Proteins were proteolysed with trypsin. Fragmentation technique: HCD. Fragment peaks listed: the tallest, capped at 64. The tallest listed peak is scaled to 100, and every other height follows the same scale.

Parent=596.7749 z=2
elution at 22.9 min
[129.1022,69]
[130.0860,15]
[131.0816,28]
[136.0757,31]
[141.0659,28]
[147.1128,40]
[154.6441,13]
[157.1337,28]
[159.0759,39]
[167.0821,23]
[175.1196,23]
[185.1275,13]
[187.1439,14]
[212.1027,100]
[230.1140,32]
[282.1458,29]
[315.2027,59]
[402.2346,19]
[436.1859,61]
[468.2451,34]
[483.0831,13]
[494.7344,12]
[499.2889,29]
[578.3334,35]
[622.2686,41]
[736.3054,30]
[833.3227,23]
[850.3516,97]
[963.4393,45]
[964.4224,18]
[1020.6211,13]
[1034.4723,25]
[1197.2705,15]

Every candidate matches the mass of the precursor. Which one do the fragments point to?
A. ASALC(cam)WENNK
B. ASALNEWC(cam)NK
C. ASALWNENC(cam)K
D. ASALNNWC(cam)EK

Select D (ASALNNWC(cam)EK). For the b and y ions, the match counts are 6 for A, 7 for B, 6 for C and 9 for D.

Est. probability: 99%
Annotated peaks: 212.1027: b3-H2O | 850.3516: y6 | 129.1022: y1-H2O | 436.1859: y3 | 963.4393: y7 | 622.2686: y4 | 147.1128: y1 | 159.0759: b2 | 230.1140: b3 | 736.3054: y5 | 141.0659: b2-H2O | 157.1337: internal AL-CO | 131.0816: a2 | 1034.4723: y8 | 833.3227: y6-NH3 | 130.0860: y1-NH3 | 185.1275: internal AL